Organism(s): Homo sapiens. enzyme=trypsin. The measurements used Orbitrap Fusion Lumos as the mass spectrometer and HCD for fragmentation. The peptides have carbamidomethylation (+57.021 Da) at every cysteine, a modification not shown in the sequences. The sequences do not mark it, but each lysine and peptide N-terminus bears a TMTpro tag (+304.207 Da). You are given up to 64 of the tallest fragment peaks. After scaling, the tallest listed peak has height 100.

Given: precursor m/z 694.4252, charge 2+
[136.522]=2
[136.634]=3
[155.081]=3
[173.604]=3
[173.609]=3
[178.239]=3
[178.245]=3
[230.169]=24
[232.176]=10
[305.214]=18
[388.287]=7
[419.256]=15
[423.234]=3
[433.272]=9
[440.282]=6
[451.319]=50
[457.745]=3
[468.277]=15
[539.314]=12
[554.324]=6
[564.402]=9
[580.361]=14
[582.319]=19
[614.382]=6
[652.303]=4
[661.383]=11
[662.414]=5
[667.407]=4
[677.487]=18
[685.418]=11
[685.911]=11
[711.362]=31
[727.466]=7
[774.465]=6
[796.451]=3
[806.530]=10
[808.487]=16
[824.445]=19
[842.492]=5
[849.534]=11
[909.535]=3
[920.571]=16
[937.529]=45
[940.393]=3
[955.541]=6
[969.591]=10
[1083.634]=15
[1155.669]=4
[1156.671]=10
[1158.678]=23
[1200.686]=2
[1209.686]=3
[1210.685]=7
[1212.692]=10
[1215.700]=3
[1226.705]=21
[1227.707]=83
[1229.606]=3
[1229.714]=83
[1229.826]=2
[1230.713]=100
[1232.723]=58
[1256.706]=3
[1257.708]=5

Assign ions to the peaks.
y1 +K (451.319) | y2 +I (564.402) | y3 +I (677.487) | y5 +GD (849.534) | y6 +A (920.571) | b1 +Y (468.277) | b2 +A (539.314) | b4 +GD (711.362) | b5 +I (824.445) | b6 +I (937.529) | a1 (440.282) | a5 (796.451) | a6 (909.535) | prec-H2O++ (685.418) | prec-NH3++ (685.911) | tag ion (305.214)

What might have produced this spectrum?
YAGDIIK, probability 98%

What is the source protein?
Probable ATP-dependent RNA helicase DDX46 (DDX46, Q7L014), residues 730 to 736.